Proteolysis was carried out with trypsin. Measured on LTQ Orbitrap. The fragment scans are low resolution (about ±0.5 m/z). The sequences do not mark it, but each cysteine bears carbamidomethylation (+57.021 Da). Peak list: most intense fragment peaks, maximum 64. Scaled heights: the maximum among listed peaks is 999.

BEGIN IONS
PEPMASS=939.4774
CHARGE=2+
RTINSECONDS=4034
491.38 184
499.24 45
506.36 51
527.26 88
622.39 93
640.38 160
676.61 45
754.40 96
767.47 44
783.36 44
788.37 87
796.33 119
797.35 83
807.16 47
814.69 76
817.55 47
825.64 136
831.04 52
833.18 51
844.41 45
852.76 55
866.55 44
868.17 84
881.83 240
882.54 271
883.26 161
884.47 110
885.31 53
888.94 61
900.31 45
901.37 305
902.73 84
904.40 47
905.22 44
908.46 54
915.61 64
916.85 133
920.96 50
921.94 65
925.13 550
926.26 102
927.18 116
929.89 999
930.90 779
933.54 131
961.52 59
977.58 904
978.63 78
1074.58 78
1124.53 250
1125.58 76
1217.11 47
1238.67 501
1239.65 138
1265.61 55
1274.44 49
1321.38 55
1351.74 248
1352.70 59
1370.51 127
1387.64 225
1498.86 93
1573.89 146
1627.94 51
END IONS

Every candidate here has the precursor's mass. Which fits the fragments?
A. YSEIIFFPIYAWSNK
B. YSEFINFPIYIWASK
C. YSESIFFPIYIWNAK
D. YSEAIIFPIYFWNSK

B; YSEFINFPIYIWASK. For the b and y ions, the match counts are 7 for A, 17 for B, 3 for C and 5 for D.

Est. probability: 99%
Marked peaks: 491.38 is y4; 499.24 is a4; 527.26 is b4; 622.39 is b5-H2O; 640.38 is b5; 676.61 is y11^2; 754.40 is b6; 767.47 is y6; 814.69 is y13^2; 883.26 is b7-H2O; 901.37 is b7; 977.58 is y8; 978.63 is y8 isotope; 1124.53 is y9; 1125.58 is y9 isotope; 1238.67 is y10; 1239.65 is y10 isotope; 1274.44 is b10; 1351.74 is y11; 1352.70 is y11 isotope; 1387.64 is b11; 1498.86 is y12; 1573.89 is b12